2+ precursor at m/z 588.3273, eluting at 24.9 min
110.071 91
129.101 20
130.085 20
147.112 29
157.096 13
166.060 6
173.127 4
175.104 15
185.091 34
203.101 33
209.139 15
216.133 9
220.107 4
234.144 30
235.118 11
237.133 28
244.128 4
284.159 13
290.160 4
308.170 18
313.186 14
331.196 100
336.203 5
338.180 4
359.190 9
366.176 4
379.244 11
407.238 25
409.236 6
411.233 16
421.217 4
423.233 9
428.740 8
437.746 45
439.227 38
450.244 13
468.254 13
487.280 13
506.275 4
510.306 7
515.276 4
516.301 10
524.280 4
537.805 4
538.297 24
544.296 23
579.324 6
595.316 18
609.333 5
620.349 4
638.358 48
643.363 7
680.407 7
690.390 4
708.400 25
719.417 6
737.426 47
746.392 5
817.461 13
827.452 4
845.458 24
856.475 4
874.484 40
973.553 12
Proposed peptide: TTVHVGIHPSK [0.99]
Modifications: none; Calculated mass: 1174.6459 Da; Error: -4.9 ppm; Cleavages seen: 10 of 10; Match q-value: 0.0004
Peaks accounted for:
immonium H	110.071
y1-H2O+	129.101
y1-NH3+	130.085
y1+	147.112
int. VG	157.096
a2+	175.104
b2-H2O+	185.091
b2+	203.101
int. VH-CO	209.139
y2-H2O+	216.133
y2+	234.144
int. HP	235.118
int. VH	237.133
b3-H2O+	284.159
int. GIH	308.170
y3-H2O+	313.186
y3+	331.196
int. VHV	336.203
int. TVH	338.180
int. HVGI	407.238
a4+	411.233
b4-H2O+	421.217
b8++	423.233
y8-H2O++	428.740
y8++	437.746
b4+	439.227
y4-H2O+	450.244
y4+	468.254
y9++	487.280
b10++	515.276
y10++	537.805
b5+	538.297
p-H2O++	579.324
b6+	595.316
y6-H2O+	620.349
y6+	638.358
a7+	680.407
b7-H2O+	690.390
b7+	708.400
y7-H2O+	719.417
y7+	737.426
a8+	817.461
b8-H2O+	827.452
b8+	845.458
y8-H2O+	856.475
y8+	874.484
y9+	973.553

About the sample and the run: Source species: Homo sapiens. RIPA lysis, anti-FLAG M2 bead immunoprecipitation, FASP trypsin digestion; nanoLC (C18, 60 min gradient) on Orbitrap Exploris 480 with FAIMS (-40/-60 V), DDA HCD, label-free. Sample details: strain: A549; material: cell lysate immunoprecipitate; genotype: FGFR3 overexpression; extract: anti-FLAG immunoprecipitation. Proteolytic enzyme: trypsin. Fragmentation: HCD; instrument: Orbitrap Exploris 480.